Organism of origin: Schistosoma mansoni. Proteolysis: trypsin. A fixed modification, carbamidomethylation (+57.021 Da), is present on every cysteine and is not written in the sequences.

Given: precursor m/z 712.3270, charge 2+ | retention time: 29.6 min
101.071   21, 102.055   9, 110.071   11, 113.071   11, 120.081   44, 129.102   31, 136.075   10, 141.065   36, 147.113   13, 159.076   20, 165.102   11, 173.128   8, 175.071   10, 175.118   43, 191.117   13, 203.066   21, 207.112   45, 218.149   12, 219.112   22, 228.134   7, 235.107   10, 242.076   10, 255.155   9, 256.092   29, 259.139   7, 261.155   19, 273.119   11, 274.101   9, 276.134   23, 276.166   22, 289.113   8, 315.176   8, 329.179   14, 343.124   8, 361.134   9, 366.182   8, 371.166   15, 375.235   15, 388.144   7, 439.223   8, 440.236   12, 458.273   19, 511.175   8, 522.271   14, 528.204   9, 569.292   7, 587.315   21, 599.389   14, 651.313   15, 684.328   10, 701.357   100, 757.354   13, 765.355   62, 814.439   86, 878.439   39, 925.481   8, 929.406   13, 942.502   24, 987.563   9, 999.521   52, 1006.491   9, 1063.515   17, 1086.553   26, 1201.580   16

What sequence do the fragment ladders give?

Given a precursor m/z of 712.3270 and a charge of 2+, the neutral mass equals 1422.639 Da.

From a start of water plus a proton (19.018), the y ions read from the C-terminal end:
y1 175.118: +156.100 = R
y2 276.166: +101.048 = T
y3 375.235: +99.069 = V
y4 522.271: +147.036 = M(+15.99)
y5 651.313: +129.042 = E
y6 765.355: +114.042 = N
y7 878.439: +113.084 = L/I
y8 1006.491: +128.052 = Q
y9 1063.515: +57.024 = G
Difference between MH+ and the last y ion: 360.13 = a gap, left open

With a proton (1.007) as the starting point, the b ladder from the N-terminus reads:
b2 159.076: +158.069 = a gap (could be A + S, or G + T, in either order)
b3 274.101: +115.025 = D
b4 361.134: +87.033 = S

Together the steps give [158.069]DSGQLNEM[+15.9949]VTR, with each open stretch written as its mass. L = Leu or Ile.

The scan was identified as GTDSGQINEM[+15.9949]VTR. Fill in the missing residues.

158.069 = GT (calculated 158.069)
Peptide mass: 1422.641 Da (calculated).

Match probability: 99%
Ion assignments: y1+ = 175.12 | y2+ = 276.17 | y3+ = 375.24 | y4+ = 522.27 | y5+ = 651.31 | y6+ = 765.36 | y7+ = 878.44 | y8+ = 1006.49 | y9+ = 1063.52 | b2+ = 159.08 | b3+ = 274.10 | b4+ = 361.13 | y2-NH3+ = 259.14 | y4-CH4SO+ = 458.27 | y5-CH4SO+ = 587.32 | y6-CH4SO+ = 701.36 | y7-CH4SO+ = 814.44 | y8-CH4SO+ = 942.50 | y9-CH4SO+ = 999.52 | y10-CH4SO+ = 1086.55 | y11-CH4SO+ = 1201.58 | b2-H2O+ = 141.07 | b3-H2O+ = 256.09 | b4-H2O+ = 343.12 | b6-H2O+ = 528.20 | internal SGQ = 273.12 | internal DSGQ = 388.14 | imm Q = 101.07 | imm E = 102.06